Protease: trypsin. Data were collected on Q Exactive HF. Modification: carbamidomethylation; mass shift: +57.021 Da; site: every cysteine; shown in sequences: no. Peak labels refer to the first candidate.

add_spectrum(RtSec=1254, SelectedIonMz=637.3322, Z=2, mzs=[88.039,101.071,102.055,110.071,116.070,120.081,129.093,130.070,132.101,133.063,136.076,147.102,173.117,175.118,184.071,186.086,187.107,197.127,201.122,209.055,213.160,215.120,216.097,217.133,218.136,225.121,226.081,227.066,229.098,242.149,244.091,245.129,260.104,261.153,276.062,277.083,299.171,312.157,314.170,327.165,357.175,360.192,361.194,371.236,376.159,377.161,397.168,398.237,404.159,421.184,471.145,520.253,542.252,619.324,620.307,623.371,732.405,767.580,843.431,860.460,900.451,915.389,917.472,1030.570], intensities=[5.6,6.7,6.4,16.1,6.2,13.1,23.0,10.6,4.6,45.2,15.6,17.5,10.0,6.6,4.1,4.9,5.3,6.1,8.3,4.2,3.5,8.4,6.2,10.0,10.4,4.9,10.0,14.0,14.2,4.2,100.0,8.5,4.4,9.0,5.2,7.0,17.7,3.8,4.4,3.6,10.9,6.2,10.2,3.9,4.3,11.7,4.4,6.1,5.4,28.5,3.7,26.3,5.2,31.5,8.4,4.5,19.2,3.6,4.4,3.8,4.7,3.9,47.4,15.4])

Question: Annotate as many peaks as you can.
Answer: b2 244.091, y8 917.472, y5 619.324, y3 421.184, y4 520.253, y6 732.405, int(QLG) 299.171, y9 1030.570, b2-NH3 227.066, b3 357.175, b2-H2O 226.081, y2 261.153, Imm-Q 101.071, a2 216.097, int(GQIV) 398.237, a1 88.039, y3-NH3 404.159, b5 542.252, int(GQ) 186.086, y8-NH3 900.451, int(VC) 260.104, b4-NH3 397.168, y7-NH3 843.431, int(QL) 242.149, y7 860.460, int(IV) 213.160

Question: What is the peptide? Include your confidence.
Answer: DQLGQIVVCNK
Estimated confidence: very high

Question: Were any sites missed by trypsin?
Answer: Count: 0.

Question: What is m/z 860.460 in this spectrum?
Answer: m/z 860.460 = y7; the last 7 residues (QIVVCNK), charge 1+.